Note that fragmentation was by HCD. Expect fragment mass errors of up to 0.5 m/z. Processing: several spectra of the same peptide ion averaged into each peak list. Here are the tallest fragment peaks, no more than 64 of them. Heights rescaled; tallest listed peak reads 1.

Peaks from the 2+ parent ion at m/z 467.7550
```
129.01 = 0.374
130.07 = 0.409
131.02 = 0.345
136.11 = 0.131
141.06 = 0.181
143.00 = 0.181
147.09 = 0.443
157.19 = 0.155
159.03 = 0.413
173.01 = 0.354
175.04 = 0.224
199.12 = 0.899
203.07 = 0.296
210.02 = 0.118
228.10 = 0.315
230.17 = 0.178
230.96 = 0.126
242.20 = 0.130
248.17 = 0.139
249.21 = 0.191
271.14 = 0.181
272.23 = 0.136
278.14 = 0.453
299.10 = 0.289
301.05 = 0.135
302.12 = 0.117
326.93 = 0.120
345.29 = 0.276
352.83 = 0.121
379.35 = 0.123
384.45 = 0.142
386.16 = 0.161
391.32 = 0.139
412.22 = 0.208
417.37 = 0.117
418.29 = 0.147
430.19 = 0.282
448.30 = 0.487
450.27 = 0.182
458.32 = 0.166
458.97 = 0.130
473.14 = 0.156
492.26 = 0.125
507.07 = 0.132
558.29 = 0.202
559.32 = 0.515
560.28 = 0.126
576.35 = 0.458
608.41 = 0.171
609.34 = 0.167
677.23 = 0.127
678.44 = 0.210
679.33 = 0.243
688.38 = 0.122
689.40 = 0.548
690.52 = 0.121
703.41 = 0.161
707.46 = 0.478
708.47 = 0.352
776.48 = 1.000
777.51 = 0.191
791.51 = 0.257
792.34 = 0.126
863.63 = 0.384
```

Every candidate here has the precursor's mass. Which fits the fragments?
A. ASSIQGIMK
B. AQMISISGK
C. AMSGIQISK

Answer: A
Ion types: b and y; matched: 10 for A, 3 for B and 3 for C.

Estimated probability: 99%
Peak annotations: 147.09 (y1), 278.14 (y2), 391.32 (y3), 448.30 (y4), 576.35 (y5), 689.40 (y6), 345.29 (y6 2+), 776.48 (y7), 863.63 (y8), 159.03 (b2), 141.06 (b2-H2O), 228.10 (b3-H2O), 458.97 (p-H2O 2+), 690.52 (y6 13C), 777.51 (y7 13C)